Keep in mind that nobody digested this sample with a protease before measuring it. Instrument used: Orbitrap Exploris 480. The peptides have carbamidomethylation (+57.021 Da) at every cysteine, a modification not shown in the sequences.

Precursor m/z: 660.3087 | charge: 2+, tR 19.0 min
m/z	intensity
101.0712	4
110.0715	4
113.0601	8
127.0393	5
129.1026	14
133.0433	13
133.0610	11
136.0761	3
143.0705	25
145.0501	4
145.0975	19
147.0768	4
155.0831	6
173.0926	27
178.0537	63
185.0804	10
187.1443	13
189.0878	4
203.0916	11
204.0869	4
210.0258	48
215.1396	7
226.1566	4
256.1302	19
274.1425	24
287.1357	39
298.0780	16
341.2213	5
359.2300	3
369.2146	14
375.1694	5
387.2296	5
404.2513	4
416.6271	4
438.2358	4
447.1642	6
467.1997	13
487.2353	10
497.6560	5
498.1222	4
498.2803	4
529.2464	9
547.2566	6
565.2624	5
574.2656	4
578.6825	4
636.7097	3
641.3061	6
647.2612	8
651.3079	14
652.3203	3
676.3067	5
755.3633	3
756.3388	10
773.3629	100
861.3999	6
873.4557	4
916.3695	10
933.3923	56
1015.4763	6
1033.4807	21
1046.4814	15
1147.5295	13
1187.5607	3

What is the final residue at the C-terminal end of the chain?
Asparagine, symbol N.

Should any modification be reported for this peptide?
Negative.

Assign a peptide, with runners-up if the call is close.
TATLCPKTCPGN
Confidence in the match: 0.99

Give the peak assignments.
y1 at 133.0610, y3 at 287.1357, y4 at 447.1642, y6 at 676.3067, y7 at 773.3629, y8 at 933.3923, y8(2+) at 467.1997, y9 at 1046.4814, y10 at 1147.5295, y10(2+) at 574.2656, b2 at 173.0926, b3 at 274.1425, b4 at 387.2296, b5 at 547.2566, b8 at 873.4557, b9 at 1033.4807, b11 at 1187.5607, y7-NH3 at 756.3388, y8-NH3 at 916.3695, y10-H2O(2+) at 565.2624, b2-H2O at 155.0831, b3-H2O at 256.1302, b4-H2O at 369.2146, b5-H2O at 529.2464, b9-H2O at 1015.4763, a2 at 145.0975, a4 at 359.2300, precursor-H2O(2+) at 651.3079, internal-TL-CO at 187.1443, internal-TL at 215.1396, internal-PK at 226.1566, internal-TLC at 375.1694, internal-CPKT at 487.2353, internal-PKTCPG at 641.3061, imm. C(cam) at 133.0433